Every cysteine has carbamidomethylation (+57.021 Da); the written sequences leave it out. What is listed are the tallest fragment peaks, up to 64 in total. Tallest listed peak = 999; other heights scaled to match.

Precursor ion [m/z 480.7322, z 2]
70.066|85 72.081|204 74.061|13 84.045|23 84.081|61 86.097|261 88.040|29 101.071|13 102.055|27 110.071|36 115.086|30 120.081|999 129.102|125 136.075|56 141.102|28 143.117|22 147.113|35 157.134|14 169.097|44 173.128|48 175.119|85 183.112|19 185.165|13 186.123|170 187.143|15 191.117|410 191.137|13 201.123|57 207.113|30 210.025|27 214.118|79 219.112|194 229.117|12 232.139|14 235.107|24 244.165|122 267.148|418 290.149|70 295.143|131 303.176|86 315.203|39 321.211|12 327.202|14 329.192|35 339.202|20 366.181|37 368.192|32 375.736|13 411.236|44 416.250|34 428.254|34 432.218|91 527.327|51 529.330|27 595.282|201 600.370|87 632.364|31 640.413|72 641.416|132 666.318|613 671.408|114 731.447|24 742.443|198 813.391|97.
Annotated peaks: 175.119 y1+ +R; 232.139 y2+ +G; 303.176 y3+ +A; 432.218 y4+ +E; 595.282 y5+ +Y; 666.318 y6+ +A; 813.391 y7+ +F; 295.143 b2+ +FF; 366.181 b3+ +A; 267.148 a2+; 207.113 internal-AY-CO; 235.107 internal-AY; 84.045 imm(E-H2O); 102.055 imm(E); 120.081 imm(F); 136.075 imm(Y)
Candidates:
* FFAYEAGR, 99%
PTMs: none
Molecular formula: C46H61N11O12
Error: -0.3 ppm
Explained intensity: 47%
Bonds covered: 7 of 7
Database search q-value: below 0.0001
Species: Amycolatopsis mediterranei
Residues the ladder does not order: none
Likely also present: AFAAALTAPK, 2+, precursor 480.78. Ions: 147.113 y1+; 219.112 b2+; 244.165 y2+; 290.149 b3+; 315.203 y3+; 416.250 y4+; 529.330 y5+; 600.370 y6+; 671.408 y7+; 742.443 y8+

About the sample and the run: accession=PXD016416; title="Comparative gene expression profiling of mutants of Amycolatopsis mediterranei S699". The sample is from Amycolatopsis mediterranei S699. Recorded for this sample: material: cells. The peptides result from digestion with trypsin. Acquisition instrument: Q Exactive.